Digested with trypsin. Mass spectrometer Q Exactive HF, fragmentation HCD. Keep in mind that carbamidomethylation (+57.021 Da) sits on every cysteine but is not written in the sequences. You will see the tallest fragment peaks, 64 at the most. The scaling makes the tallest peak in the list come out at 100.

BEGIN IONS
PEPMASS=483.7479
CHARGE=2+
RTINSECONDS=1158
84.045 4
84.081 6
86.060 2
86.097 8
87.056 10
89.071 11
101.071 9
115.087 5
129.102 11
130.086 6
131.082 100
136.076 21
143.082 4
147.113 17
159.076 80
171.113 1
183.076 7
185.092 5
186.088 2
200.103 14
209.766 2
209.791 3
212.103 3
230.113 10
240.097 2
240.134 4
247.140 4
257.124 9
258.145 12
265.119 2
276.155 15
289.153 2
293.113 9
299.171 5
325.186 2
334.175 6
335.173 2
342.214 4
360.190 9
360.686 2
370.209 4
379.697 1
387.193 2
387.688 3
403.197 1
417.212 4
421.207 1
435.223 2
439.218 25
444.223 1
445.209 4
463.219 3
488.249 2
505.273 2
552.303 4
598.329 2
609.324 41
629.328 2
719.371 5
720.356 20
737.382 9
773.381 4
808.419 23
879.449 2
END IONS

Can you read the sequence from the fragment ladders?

The precursor is at m/z 483.7479, its charge is 2+, and its neutral mass is 965.481 Da.

With water plus a proton (19.018) as the starting point, the y ladder from the C-terminus reads:
y1 147.113: +128.095 = K
y2 276.155: +129.042 = E
y3 439.218: +163.063 = Y
y4 552.303: +113.085 = L/I
y5 609.324: +57.021 = G
y6 737.382: +128.058 = Q
y7 808.419: +71.037 = A
y8 879.449: +71.030 = A
Between the last y ion and the whole peptide (MH+): 87.04 = S

Reading from the N-terminal end, the b series starts at a proton (1.007):
b2 159.076: +158.069 = maybe A + S, or G + T; order not shown
b3 230.113: +71.037 = A

The peptide comes out as SAAQGLYEK, calculated mass 965.482 Da. These steps cannot tell L from I.

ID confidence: firm, 99%
Annotation:
| m/z | ion |
|---|---|
| 147.113 | y1+ |
| 276.155 | y2+ |
| 439.218 | y3+ |
| 552.303 | y4+ |
| 609.324 | y5+ |
| 737.382 | y6+ |
| 808.419 | y7+ |
| 879.449 | y8+ |
| 159.076 | b2+ |
| 230.113 | b3+ |
| 129.102 | y1-H2O+ |
| 130.086 | y1-NH3+ |
| 258.145 | y2-H2O+ |
| 421.207 | y3-H2O+ |
| 719.371 | y6-H2O+ |
| 720.356 | y6-NH3+ |
| 360.190 | y6-H2O++ |
| 212.103 | b3-H2O+ |
| 131.082 | a2+ |
| 115.087 | int(AA-CO) |
| 143.082 | int(AA) |
| 171.113 | int(GL) |
| 186.088 | int(QG) |
| 200.103 | int(AQ) |
| 257.124 | int(AQG) |
| 265.119 | int(YE-CO) |
| 293.113 | int(YE) |
| 299.171 | int(QGL) |
| 334.175 | int(GLY) |
| 370.209 | int(AQGL) |
| 463.219 | int(GLYE) |
| 84.045 | E-H2O immonium |
| 84.081 | K-NH3 immonium |
| 86.097 | L/I immonium |
| 101.071 | Q immonium |
| 136.076 | Y immonium |